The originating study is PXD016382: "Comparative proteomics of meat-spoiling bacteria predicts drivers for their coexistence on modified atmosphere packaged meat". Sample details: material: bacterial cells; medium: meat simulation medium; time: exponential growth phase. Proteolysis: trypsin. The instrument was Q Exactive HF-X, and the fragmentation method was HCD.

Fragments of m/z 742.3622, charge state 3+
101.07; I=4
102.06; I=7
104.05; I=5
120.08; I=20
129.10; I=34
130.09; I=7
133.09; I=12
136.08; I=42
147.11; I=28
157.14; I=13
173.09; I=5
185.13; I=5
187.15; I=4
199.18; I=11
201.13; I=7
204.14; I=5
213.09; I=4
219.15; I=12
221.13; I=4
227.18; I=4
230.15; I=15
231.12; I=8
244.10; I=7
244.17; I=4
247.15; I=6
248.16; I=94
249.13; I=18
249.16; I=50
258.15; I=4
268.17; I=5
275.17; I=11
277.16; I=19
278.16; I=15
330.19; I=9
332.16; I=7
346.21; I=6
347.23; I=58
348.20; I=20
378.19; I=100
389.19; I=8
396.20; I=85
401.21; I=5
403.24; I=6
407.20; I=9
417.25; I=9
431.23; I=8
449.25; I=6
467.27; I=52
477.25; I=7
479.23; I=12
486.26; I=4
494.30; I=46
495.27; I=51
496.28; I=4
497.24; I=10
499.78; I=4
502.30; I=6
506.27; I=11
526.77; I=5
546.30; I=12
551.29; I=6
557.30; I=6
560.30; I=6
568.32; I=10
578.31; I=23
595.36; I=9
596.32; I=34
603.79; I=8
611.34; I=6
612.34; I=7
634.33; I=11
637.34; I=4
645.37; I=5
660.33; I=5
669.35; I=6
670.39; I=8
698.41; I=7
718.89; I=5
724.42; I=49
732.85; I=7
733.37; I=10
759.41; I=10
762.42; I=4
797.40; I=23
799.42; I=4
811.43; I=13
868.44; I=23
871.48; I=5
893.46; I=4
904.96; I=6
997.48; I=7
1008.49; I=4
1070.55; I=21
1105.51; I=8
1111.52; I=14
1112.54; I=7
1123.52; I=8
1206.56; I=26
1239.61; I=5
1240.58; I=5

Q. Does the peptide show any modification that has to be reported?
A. No.

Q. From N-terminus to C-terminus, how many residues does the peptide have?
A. Peptide length = 19 residues.

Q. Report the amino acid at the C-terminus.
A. Lysine (K).

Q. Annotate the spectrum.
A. 101.07 Q immonium | 102.06 E immonium | 104.05 M immonium | 129.10 y1-H2O | 130.09 y1-NH3 | 136.08 Y immonium | 147.11 y1 | 157.14 a2 | 185.13 b2 | 278.16 y2 | 389.19 y3-H2O | 407.20 y3 | 506.27 y4 | 557.30 b5 | 634.33 y5 | 670.39 b6 | 797.40 y6 | 868.44 y7 | 997.48 y8 | 1111.52 y9

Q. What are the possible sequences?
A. ALKDELSNNENEAYQVEMK
Reliability: 99%